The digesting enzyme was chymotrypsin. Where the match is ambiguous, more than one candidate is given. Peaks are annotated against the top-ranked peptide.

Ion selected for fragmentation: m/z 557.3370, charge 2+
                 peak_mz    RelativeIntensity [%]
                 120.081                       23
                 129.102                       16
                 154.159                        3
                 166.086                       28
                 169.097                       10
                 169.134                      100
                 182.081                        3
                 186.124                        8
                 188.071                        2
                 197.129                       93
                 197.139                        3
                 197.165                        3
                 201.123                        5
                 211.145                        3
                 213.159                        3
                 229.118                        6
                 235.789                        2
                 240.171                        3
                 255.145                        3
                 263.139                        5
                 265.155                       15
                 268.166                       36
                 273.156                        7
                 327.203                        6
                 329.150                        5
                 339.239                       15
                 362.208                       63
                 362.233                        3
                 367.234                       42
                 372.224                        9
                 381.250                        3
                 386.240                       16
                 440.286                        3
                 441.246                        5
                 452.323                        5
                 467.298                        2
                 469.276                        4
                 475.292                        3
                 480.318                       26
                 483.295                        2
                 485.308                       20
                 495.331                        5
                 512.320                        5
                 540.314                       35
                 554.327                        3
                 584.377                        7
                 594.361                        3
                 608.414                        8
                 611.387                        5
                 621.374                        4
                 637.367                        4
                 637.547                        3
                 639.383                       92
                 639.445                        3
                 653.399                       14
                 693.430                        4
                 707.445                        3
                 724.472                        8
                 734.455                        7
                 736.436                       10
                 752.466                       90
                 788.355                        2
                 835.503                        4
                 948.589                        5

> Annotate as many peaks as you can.
- 166.086: y1 +F
- 265.155: y2 +V
- 362.208: y3 +P
- 475.292: y4 +I
- 485.308: y9²⁺
- 273.156: b3 +SGK
- 441.246: b5 +PA
- 540.314: b6 +V
- 639.383: b7 +V
- 752.466: b8 +I
- 948.589: b10 +PV
- 255.145: b3-H2O
- 621.374: b7-H2O
- 734.455: b8-H2O
- 512.320: a6
- 611.387: a7
- 724.472: a8
- 169.097: PA internal
- 169.134: PV-CO internal
- 186.124: GK internal
- 197.129: PV internal
- 211.145: IP internal
- 213.159: VI internal
- 268.166: PAV internal
- 367.234: PAVV internal
- 480.318: PAVVI internal
- 120.081: F immonium

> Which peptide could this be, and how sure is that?
SGKPAVVIPVF
Confidence: secure, 99%

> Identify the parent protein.
glucuronosyltransferase (ugt-29, H2L0C9), residues 390 to 400.

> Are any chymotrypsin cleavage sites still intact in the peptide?
Count: 0.